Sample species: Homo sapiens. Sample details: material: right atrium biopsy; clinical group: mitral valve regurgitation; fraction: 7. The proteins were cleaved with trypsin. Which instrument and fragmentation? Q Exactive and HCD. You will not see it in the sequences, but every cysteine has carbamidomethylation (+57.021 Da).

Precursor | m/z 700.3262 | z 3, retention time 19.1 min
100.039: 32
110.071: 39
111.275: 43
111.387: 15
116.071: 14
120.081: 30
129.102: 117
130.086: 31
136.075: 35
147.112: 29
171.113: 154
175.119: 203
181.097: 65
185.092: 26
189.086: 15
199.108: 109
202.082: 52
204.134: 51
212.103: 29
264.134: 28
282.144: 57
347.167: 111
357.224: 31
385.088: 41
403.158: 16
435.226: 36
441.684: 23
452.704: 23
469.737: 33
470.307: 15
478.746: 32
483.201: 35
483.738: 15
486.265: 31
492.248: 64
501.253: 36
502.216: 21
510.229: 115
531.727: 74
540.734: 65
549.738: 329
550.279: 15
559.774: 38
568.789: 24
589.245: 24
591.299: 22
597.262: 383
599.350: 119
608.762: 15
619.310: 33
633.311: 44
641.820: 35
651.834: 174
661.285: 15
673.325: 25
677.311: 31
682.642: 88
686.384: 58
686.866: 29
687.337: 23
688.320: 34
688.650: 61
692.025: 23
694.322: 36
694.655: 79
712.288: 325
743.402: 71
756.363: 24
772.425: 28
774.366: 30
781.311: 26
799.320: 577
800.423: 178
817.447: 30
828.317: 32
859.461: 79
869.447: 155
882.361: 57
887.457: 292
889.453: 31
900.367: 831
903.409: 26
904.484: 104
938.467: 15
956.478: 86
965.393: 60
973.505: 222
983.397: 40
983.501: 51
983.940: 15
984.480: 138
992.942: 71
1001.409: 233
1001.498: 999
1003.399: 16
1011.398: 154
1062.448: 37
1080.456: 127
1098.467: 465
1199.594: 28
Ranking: {"LSRLESGGSNPTTSDSYGDR": "confident"}
Mods: none
Calculated mass: 2097.9563 Da
Error: +0.2 ppm
Matched intensity: 76%
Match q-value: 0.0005
Species: Homo sapiens
Measured neutral mass: 2097.957 Da
Order not shown by the fragments: L1-R3, G18-D19
Marked peaks:
1001.498	b10
900.367	y8
799.320	y7
1098.467	y10
597.262	y5
549.738	y10^2
712.288	y6
887.457	b9
1001.409	y9
973.505	a10
175.119	y1
800.423	b8
869.447	b9-18
171.113	internal PT-28
984.480	b10-17
1080.456	y10-18
599.350	b5
510.229	y4
347.167	y3
199.108	internal PT
859.461	a9
694.655	parent-17^3
743.402	b7
181.097	internal PT-18
540.734	y10-18^2
492.248	b10-18^2
686.384	b6
882.361	y8-18
202.082	internal SN
983.397	y9-18
694.322	parent-18^3
501.253	b10^2
435.226	b9-18^2
136.075	imm. Y
641.820	b13-18^2
357.224	b3
486.265	internal SRLE
212.103	internal NP
772.425	a8
1199.594	b12
781.311	y7-18
589.245	internal PTTSDS
441.684	y8-18^2
591.299	b12-18^2
502.216	internal PTTSD
470.307	b4
189.086	internal TS